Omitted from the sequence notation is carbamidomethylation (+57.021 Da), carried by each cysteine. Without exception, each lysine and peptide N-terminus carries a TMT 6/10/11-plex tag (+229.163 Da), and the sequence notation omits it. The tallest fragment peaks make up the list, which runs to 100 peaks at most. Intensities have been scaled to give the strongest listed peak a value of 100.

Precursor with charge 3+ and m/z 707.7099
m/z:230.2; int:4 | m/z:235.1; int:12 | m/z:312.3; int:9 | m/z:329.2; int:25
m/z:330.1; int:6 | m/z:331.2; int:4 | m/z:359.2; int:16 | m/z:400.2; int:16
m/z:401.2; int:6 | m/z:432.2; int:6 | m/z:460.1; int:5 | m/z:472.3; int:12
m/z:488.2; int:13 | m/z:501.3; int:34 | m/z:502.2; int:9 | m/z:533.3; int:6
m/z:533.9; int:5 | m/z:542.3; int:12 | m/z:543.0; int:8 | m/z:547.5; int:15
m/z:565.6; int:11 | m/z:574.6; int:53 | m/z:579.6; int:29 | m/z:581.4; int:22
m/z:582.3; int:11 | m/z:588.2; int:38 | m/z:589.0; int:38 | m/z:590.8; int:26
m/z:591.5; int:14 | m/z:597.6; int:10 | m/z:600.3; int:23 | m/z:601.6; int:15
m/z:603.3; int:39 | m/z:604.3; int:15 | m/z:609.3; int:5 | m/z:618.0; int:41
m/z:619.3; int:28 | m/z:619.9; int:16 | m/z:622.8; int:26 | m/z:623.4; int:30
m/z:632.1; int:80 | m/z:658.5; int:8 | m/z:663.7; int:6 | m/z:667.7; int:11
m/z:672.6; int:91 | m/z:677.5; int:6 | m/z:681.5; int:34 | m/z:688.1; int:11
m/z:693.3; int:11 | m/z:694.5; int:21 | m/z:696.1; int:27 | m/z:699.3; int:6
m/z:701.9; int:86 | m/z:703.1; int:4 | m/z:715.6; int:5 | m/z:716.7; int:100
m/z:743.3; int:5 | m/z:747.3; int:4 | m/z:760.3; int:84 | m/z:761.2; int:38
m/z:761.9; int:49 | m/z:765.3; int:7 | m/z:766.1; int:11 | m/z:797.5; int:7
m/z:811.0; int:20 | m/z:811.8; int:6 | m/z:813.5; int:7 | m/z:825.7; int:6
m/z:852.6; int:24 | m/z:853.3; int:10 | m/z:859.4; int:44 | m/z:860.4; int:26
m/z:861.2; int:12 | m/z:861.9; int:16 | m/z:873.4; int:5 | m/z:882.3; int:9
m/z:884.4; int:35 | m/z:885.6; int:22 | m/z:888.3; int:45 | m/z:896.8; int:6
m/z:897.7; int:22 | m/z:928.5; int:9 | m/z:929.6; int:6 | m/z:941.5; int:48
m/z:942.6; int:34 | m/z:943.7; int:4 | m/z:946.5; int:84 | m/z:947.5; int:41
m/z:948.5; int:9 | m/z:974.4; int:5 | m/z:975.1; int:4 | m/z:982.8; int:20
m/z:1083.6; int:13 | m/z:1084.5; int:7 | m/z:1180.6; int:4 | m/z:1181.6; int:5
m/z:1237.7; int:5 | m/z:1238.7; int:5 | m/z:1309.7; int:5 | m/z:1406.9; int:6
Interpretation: EIMLPAGPHSVCVTAPGR - 0.99
PTMs: only the fixed ones
Elemental formula: C89[13C]4H154N25[15N]O26S2
Theoretical neutral mass: 2120.1074 Da
Mass error: +0.2 ppm
Explained intensity: 54%
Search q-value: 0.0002
Protein: Nodal modulator 3 (PAPYR_3891, A0ABQ8UQM5)
Protein positions: 588-605
Taxon: Paratrimastix pyriformis
Measured neutral mass: 2120.108 Da
Order not fixed by the main ion series: L4-P5, P16-R18
Assignments: y_3+ 329.2; b_1+ 359.2; y_4+ 400.2; y_4+ iso1 401.2; b_2+ 472.3; y_5+ 501.3; y_5+ iso1 502.2; y_10-H2O++ 533.3; y_10++ 542.3; b_9++ or y_17+++ 588.2; y_11++ 590.8; y_6+ 600.3; b_3+ 603.3; b_3+ iso1 604.3; b_10-H2O++ 622.8; b_10++ 632.1; b_11++ 681.5; y_14-H2O++ 694.5; prec-H2O+++ 701.9; y_7-NH3+ 743.3; y_7+ 760.3; y_7+ iso1 761.2; b_13++ 811.0; b_5+ 813.5; b_14-H2O++ 852.6; y_8+ 859.4; y_8+ iso1 860.4; b_14++ 861.9; y_17++ 882.3; b_6+ 884.4; b_6+ iso1 885.6; y_9-H2O+ 928.5; y_9-H2O+ iso1 929.6; b_7+ 941.5; b_7+ iso1 942.6; y_9+ 946.5; y_9+ iso1 947.5; y_10+ 1083.6; y_10+ iso1 1084.5; y_11+ 1180.6; y_12+ 1237.7; y_12+ iso1 1238.7

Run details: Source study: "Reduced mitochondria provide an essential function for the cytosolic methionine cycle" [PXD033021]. Sampled organism(s): Paratrimastix pyriformis. The study maps the subcellular proteome of the free-living anaerobic flagellate Paratrimastix pyriformis, which has reduced mitochondria, using LOPIT. Differential centrifugation fractions were TMT-labelled, pooled into one multiplex and split into high-pH reversed-phase fractions, to assign proteins to organelles including those of one-carbon folate metabolism. Sample details: material: cells; tmt channels: differential centrifugation subcellular fractions (LOPIT). Digestion: trypsin. The instrument in this experiment was Orbitrap Fusion; ions were fragmented by CID. MS2 resolution: low (0.5 m/z tolerance).